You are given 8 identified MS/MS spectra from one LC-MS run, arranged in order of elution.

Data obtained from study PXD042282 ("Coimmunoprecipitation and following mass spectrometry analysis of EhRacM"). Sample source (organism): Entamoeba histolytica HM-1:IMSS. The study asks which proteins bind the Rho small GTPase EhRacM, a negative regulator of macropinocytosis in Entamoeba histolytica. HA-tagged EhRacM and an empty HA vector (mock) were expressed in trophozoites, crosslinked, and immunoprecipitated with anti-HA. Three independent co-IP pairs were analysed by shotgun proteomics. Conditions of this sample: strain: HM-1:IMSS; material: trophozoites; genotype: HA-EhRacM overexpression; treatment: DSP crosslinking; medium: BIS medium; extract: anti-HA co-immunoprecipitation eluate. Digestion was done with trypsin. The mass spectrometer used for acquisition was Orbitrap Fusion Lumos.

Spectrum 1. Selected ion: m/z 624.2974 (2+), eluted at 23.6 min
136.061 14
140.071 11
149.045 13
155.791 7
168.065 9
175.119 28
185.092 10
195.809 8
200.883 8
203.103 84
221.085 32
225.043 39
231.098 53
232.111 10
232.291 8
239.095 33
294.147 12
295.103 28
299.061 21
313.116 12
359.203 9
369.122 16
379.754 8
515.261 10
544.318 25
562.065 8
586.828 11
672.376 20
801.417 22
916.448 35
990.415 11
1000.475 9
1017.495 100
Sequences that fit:
1. TETDEQQQIR, probability 0.99
Calculated monoisotopic mass: 1246.5790 Da
Precursor neutral mass: 1246.580 Da
Ion assignments: 175.12 = y1+ +R, 544.32 = y4+ +QQI, 672.38 = y5+ +Q, 801.42 = y6+ +E, 916.45 = y7+ +D, 1017.50 = y8+ +T, 231.10 = b2+ +TE, 1000.48 = y8-NH3+, 203.10 = a2+

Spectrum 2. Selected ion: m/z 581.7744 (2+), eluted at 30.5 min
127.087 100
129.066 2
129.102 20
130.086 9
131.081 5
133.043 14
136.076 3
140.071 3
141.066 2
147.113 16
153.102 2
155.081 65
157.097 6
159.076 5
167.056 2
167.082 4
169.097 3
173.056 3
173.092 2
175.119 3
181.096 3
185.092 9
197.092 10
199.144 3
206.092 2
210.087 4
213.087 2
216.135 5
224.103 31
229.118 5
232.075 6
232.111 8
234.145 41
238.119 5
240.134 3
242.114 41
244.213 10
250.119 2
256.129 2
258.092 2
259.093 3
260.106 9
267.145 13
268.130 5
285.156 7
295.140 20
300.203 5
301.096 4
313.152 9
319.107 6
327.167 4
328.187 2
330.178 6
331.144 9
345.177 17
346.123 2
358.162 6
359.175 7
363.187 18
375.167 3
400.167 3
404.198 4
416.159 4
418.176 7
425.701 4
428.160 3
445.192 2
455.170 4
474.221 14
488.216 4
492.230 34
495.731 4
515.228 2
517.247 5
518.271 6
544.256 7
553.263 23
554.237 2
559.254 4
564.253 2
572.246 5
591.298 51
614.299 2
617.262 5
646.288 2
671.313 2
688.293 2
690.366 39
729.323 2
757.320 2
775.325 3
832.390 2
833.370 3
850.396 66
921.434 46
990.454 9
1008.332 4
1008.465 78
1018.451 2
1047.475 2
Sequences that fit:
1. GPSAC[Carbamidomethyl]VVEESK, probability 0.99
Calculated monoisotopic mass: 1161.5336 Da
Precursor neutral mass: 1161.534 Da
Ion assignments: 147.11 = y1+ +K, 234.15 = y2+ +S, 363.19 = y3+ +E, 492.23 = y4+ +E, 591.30 = y5+ +V, 690.37 = y6+ +V, 850.40 = y7+ +C[Carbamidomethyl], 425.70 = y7++, 921.43 = y8+ +A, 1008.47 = y9+ +S, 553.26 = y10++ +P, 155.08 = b2+ +GP, 242.11 = b3+ +S, 313.15 = b4+ +A, 572.25 = b6+ +C[Carbamidomethyl]V, 671.31 = b7+ +V, 129.10 = y1-H2O+, 130.09 = y1-NH3+, 216.14 = y2-H2O+, 345.18 = y3-H2O+, 474.22 = y4-H2O+, 832.39 = y7-H2O+, 833.37 = y7-NH3+, 990.45 = y9-H2O+, 495.73 = y9-H2O++, 544.26 = y10-H2O++, 224.10 = b3-H2O+, 295.14 = b4-H2O+, 455.17 = b5-H2O+, 554.24 = b6-H2O+, 127.09 = a2+, 285.16 = a4+, 131.08 = int(SA-CO), 141.07 = int(SA-H2O), 157.10 = int(PS-CO), 159.08 = int(SA), 167.08 = int(PS-H2O), 185.09 = int(PS), 199.14 = int(VV), 229.12 = int(VE), 232.08 = int(AC[Carbamidomethyl]), 232.11 = int(C[Carbamidomethyl]V-CO), 238.12 = int(PSA-H2O), 256.13 = int(PSA), 259.09 = int(EE), 260.11 = int(C[Carbamidomethyl]V), 301.10 = int(SAC[Carbamidomethyl]-H2O), 319.11 = int(SAC[Carbamidomethyl]), 328.19 = int(VVE), 331.14 = int(AC[Carbamidomethyl]V), 346.12 = int(EES), 358.16 = int(VEE), 359.18 = int(C[Carbamidomethyl]VV), 416.16 = int(PSAC[Carbamidomethyl]), 418.18 = int(SAC[Carbamidomethyl]V), 445.19 = int(VEES), 488.22 = int(C[Carbamidomethyl]VVE), 515.23 = int(PSAC[Carbamidomethyl]V), 614.30 = int(PSAC[Carbamidomethyl]VV), 133.04 = imm C(cam)

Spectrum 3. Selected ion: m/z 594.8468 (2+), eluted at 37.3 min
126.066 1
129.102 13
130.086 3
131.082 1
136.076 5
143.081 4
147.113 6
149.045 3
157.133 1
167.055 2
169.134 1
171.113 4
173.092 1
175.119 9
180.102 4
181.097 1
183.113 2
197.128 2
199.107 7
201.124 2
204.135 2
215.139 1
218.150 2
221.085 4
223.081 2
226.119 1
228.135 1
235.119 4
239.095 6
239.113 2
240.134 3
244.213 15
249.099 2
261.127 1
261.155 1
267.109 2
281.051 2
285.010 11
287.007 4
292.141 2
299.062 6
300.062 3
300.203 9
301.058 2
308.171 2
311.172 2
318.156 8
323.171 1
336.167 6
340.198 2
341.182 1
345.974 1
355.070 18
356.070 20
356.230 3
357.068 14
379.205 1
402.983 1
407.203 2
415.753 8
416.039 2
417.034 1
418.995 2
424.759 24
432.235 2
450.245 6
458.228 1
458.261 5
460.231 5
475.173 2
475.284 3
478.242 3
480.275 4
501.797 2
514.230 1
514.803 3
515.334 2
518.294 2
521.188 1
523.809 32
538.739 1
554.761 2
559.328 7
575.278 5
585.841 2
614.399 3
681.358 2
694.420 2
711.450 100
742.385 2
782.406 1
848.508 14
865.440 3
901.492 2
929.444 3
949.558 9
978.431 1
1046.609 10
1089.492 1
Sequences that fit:
1. AAPTHPVNIIR, probability 0.99
Calculated monoisotopic mass: 1187.6775 Da
Precursor neutral mass: 1187.679 Da
Ion assignments: 175.12 = y1+ +R, 515.33 = y4+ +NII, 614.40 = y5+ +V, 711.45 = y6+ +P, 356.23 = y6++, 848.51 = y7+ +H, 424.76 = y7++, 949.56 = y8+ +T, 475.28 = y8++, 1046.61 = y9+ +P, 523.81 = y9++, 559.33 = y10++ +A, 143.08 = b2+ +AA, 240.13 = b3+ +P, 341.18 = b4+ +T, 478.24 = b5+ +H, 901.49 = b9+, 694.42 = y6-NH3+, 514.80 = y9-H2O++, 323.17 = b4-H2O+, 460.23 = b5-H2O+, 450.25 = a5+, 585.84 = precursor-H2O++, 169.13 = int(PV-CO), 171.11 = int(PT-CO), 181.10 = int(PT-H2O), 197.13 = int(PV), 199.11 = int(PT), 228.14 = int(NI), 235.12 = int(HP), 239.11 = int(TH), 311.17 = int(PVN), 318.16 = int(PTH-H2O), 336.17 = int(PTH), 407.20 = int(APTH)

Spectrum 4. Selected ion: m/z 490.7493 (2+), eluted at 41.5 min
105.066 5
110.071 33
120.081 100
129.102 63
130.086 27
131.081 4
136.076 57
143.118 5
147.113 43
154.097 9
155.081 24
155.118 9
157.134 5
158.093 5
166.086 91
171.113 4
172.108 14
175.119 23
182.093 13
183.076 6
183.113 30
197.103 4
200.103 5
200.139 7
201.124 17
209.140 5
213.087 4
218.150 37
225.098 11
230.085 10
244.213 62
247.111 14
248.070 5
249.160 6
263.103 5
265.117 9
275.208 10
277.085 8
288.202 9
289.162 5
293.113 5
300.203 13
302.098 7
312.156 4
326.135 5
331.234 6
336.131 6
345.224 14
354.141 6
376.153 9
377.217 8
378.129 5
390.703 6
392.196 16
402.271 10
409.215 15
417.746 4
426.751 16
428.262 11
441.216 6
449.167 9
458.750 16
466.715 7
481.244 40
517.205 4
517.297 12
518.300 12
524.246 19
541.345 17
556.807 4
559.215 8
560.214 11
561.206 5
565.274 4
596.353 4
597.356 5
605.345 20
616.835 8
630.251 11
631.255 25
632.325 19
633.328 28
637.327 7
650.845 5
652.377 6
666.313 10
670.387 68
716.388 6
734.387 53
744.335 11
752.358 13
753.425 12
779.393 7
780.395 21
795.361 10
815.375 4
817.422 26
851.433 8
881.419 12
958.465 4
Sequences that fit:
1. VM[Oxidation]ELM[Oxidation]GLR, probability 0.90
Calculated monoisotopic mass: 979.4831 Da
Precursor neutral mass: 979.484 Da
Ion assignments: 175.12 = y1+ +R, 288.20 = y2+ +L, 345.22 = y3+ +G, 605.35 = y5+ +LM[Oxidation], 734.39 = y6+ +E, 881.42 = y7+ +M[Oxidation], 441.22 = y7++, 247.11 = b2+ +VM[Oxidation], 376.15 = b3+ +E, 158.09 = y1-NH3+, 428.26 = y4-CH4SO+, 541.35 = y5-CH4SO+, 670.39 = y6-CH4SO+, 817.42 = y7-CH4SO+, 409.22 = y7-CH4SO++, 183.11 = b2-CH4SO+, 312.16 = b3-CH4SO+, 458.75 = precursor-CH4SO++
Likely co-fragmented peptide: QAFDDAIAK (2+), giving 147.11 = y1+, 200.10 = b2+, 218.15 = y2+, 331.23 = y3+, 402.27 = y4+, 517.30 = y5+, 632.33 = y6+, 779.39 = y7+

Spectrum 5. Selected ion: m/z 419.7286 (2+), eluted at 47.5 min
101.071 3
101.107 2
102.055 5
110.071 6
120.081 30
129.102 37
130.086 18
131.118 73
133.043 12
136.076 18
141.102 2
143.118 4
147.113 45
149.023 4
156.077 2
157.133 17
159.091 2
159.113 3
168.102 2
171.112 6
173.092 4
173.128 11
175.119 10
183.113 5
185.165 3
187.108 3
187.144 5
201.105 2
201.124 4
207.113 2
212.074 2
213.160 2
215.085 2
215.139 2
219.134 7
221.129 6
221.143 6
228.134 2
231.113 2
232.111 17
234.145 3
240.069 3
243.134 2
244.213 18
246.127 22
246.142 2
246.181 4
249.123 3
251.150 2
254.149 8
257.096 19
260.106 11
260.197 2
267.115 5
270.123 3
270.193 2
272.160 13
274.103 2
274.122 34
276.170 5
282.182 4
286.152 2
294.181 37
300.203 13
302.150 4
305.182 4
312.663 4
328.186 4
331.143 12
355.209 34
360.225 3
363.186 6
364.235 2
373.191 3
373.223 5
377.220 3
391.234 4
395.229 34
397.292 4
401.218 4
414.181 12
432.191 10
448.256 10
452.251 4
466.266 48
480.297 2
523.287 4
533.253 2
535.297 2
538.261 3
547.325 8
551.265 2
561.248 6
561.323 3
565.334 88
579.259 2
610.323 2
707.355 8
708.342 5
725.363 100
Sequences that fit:
1. LC[Carbamidomethyl]VATFK, probability 0.99
Calculated monoisotopic mass: 837.4419 Da
Precursor neutral mass: 837.443 Da
Ion assignments: 147.11 = y1+ +K, 294.18 = y2+ +F, 395.23 = y3+ +T, 466.27 = y4+ +A, 565.33 = y5+ +V, 725.36 = y6+ +C[Carbamidomethyl], 363.19 = y6++, 274.12 = b2+ +LC[Carbamidomethyl], 373.19 = b3+ +V, 129.10 = y1-H2O+, 130.09 = y1-NH3+, 276.17 = y2-H2O+, 377.22 = y3-H2O+, 448.26 = y4-H2O+, 547.33 = y5-H2O+, 707.36 = y6-H2O+, 708.34 = y6-NH3+, 246.13 = a2+, 143.12 = int(VA-CO), 171.11 = int(VA), 173.09 = int(AT), 221.13 = int(TF-CO), 231.11 = int(TF-H2O), 232.11 = int(C[Carbamidomethyl]V-CO), 249.12 = int(TF), 254.15 = int(VAT-H2O), 260.11 = int(C[Carbamidomethyl]V), 272.16 = int(VAT), 331.14 = int(C[Carbamidomethyl]VA), 432.19 = int(C[Carbamidomethyl]VAT), 101.11 = imm K, 120.08 = imm F, 133.04 = imm C(cam)

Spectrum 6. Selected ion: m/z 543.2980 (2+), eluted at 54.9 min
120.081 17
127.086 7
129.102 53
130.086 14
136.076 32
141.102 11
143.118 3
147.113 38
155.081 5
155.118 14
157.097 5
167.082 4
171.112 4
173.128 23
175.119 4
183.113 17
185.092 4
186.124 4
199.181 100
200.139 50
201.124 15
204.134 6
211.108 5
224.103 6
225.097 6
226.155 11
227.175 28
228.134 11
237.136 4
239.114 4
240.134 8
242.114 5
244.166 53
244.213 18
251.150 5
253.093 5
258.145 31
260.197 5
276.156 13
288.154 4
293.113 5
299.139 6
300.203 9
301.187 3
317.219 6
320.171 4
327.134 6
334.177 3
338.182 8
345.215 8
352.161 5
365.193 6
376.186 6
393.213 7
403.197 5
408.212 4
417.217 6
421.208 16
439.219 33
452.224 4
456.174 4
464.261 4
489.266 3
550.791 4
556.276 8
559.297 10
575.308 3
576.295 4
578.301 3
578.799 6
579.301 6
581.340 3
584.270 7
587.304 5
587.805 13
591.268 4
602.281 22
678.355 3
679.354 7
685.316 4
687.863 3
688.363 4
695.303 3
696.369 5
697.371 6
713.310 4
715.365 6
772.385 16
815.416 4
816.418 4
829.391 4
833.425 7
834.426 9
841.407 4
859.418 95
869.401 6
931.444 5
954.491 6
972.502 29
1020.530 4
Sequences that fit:
1. ILSGLYYEK, probability 0.99
Calculated monoisotopic mass: 1084.5805 Da
Precursor neutral mass: 1084.581 Da
Ion assignments: 147.11 = y1+ +K, 276.16 = y2+ +E, 439.22 = y3+ +Y, 602.28 = y4+ +Y, 715.37 = y5+ +L, 772.39 = y6+ +G, 859.42 = y7+ +S, 972.50 = y8+ +L, 227.18 = b2+ +IL, 129.10 = y1-H2O+, 130.09 = y1-NH3+, 258.15 = y2-H2O+, 421.21 = y3-H2O+, 584.27 = y4-H2O+, 841.41 = y7-H2O+, 954.49 = y8-H2O+, 199.18 = a2+, 143.12 = int(GL-CO), 171.11 = int(GL), 173.13 = int(LS-CO), 183.11 = int(LS-H2O), 201.12 = int(LS), 293.11 = int(YE), 299.14 = int(YY-CO), 327.13 = int(YY), 334.18 = int(GLY), 456.17 = int(YYE), 136.08 = imm Y
Likely co-fragmented peptide: NLNLHSISLGPSVHDVHTPK (4+), giving 228.13 = b2+, 244.17 = y2+, 345.22 = y3+, 581.34 = y5+, 679.35 = b6+, 696.37 = y6+, 833.43 = y7+

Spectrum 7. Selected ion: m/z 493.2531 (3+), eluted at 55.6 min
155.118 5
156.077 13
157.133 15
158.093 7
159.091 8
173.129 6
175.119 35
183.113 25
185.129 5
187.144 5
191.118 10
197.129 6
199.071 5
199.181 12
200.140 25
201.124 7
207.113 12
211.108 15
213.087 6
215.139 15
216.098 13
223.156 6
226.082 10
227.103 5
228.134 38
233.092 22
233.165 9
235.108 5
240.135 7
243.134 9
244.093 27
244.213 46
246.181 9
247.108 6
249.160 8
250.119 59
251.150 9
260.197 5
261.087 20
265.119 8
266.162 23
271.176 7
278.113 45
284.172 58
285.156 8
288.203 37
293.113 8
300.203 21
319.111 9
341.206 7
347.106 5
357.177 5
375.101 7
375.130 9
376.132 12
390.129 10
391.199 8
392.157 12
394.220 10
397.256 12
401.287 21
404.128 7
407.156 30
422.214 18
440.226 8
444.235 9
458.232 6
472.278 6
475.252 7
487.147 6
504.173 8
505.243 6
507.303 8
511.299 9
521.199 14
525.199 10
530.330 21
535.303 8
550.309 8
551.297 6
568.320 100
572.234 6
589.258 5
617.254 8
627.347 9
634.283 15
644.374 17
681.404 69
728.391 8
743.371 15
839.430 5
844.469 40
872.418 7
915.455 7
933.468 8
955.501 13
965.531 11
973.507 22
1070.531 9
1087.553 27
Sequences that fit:
1. INYNEYLGNIHK, probability 0.99
Calculated monoisotopic mass: 1476.7361 Da
Precursor neutral mass: 1476.737 Da
Ion assignments: 284.17 = y2+ +HK, 397.26 = y3+ +I, 511.30 = y4+ +N, 568.32 = y5+ +G, 681.40 = y6+ +L, 341.21 = y6++, 844.47 = y7+ +Y, 973.51 = y8+ +E, 1087.55 = y9+ +N, 228.13 = b2+ +IN, 391.20 = b3+ +Y, 505.24 = b4+ +N, 634.28 = b5+ +E, 266.16 = y2-H2O+, 551.30 = y5-NH3+, 955.50 = y8-H2O+, 1070.53 = y9-NH3+, 211.11 = b2-NH3+, 617.25 = b5-NH3+, 200.14 = a2+, 285.16 = int(LGN), 392.16 = int(NYN), 407.16 = int(YNE), 422.21 = int(GNIH), 521.20 = int(NYNE)

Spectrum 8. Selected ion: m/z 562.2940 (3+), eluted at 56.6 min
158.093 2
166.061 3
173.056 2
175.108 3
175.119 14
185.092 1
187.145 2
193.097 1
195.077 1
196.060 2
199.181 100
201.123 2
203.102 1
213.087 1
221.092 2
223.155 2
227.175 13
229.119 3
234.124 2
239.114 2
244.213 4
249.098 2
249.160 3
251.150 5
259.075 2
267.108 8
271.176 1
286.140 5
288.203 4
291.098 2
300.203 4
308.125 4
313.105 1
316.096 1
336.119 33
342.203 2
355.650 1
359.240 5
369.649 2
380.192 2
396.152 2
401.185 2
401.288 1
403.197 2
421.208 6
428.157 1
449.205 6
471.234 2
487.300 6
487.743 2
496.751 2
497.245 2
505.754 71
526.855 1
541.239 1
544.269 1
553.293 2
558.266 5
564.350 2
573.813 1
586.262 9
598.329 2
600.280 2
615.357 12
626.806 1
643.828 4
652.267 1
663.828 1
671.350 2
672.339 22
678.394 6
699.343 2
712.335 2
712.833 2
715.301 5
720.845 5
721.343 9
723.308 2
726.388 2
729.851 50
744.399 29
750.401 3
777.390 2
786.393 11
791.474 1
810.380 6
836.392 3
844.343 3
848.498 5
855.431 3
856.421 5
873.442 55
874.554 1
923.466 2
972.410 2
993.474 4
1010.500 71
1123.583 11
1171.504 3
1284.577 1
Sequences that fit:
1. LIDGYIHEEQQALR, probability 0.99
Calculated monoisotopic mass: 1683.8580 Da
Precursor neutral mass: 1683.860 Da
Ion assignments: 175.12 = y1+ +R, 288.20 = y2+ +L, 359.24 = y3+ +A, 487.30 = y4+ +Q, 615.36 = y5+ +Q, 744.40 = y6+ +E, 873.44 = y7+ +E, 1010.50 = y8+ +H, 505.75 = y8++, 1123.58 = y9+ +I, 643.83 = y10++ +Y, 672.34 = y11++ +G, 729.85 = y12++ +D, 786.39 = y13++ +I, 227.18 = b2+ +LI, 342.20 = b3+ +D, 699.34 = b12++, 158.09 = y1-NH3+, 271.18 = y2-NH3+, 598.33 = y5-NH3+, 726.39 = y6-H2O+, 855.43 = y7-H2O+, 856.42 = y7-NH3+, 993.47 = y8-NH3+, 496.75 = y8-H2O++, 497.25 = y8-NH3++, 553.29 = y9-H2O++, 720.85 = y12-H2O++, 721.34 = y12-NH3++, 777.39 = y13-H2O++, 923.47 = b8-H2O+, 199.18 = a2+, 173.06 = int(DG), 193.10 = int(GY-CO), 201.12 = int(ID-CO), 221.09 = int(GY), 223.16 = int(IH-CO), 229.12 = int(ID), 239.11 = int(HE-CO), 249.10 = int(HE-H2O), 251.15 = int(IH), 267.11 = int(HE), 286.14 = int(IDG), 336.12 = int(DGY), 380.19 = int(IHE), 396.15 = int(HEE), 449.21 = int(IDGY), 471.23 = int(GYIH)